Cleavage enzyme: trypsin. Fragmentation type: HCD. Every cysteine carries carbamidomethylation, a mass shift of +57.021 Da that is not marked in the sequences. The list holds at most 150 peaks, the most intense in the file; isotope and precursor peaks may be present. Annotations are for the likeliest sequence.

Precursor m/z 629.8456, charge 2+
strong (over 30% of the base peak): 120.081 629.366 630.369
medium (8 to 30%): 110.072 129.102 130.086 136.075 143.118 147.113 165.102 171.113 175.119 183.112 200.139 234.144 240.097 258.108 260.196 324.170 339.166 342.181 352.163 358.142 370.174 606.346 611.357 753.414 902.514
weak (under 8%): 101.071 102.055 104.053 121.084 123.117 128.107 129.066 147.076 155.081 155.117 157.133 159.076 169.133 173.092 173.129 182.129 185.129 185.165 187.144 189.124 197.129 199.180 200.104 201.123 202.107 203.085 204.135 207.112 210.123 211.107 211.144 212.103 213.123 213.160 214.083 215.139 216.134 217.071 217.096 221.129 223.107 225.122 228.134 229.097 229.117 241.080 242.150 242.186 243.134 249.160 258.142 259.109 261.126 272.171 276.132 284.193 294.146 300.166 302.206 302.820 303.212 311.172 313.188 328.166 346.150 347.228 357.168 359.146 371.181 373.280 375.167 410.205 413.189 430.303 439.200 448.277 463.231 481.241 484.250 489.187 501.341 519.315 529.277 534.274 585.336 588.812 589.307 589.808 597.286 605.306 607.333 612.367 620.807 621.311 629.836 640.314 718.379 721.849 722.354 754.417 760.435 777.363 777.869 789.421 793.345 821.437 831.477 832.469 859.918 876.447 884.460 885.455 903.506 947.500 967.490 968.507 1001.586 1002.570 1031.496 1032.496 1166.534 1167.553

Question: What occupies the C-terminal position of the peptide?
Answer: Lysine, K.

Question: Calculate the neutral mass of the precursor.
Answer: Take the m/z, subtract 1.00728, multiply what remains by 2, and you get 1257.677 Da.

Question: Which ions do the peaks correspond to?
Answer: 147.113 y1 +K, 260.196 y2 +L, 373.280 y3 +L, 430.303 y4 +G, 501.341 y5 +A, 760.435 y7 +MQ, 831.477 y8 +A, 902.514 y9 +A, 1001.586 y10 +V, 258.108 b2 +EQ, 129.102 y1-H2O, 130.086 y1-NH3, 242.186 y2-H2O, 240.097 b2-H2O, 241.080 b2-NH3, 339.166 b3-H2O, 410.205 b4-H2O, 481.241 b5-H2O, 102.055 a1, 242.150 internal VAA, 101.071 imm. Q, 104.053 imm. M

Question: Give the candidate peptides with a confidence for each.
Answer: EQVAAMQAGLLK
Conf.: 0.99

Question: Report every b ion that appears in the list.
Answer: b2.

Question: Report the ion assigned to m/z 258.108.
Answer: The identity of the m/z 258.108 peak is b2: the first 2 residues (EQ), charge 1+.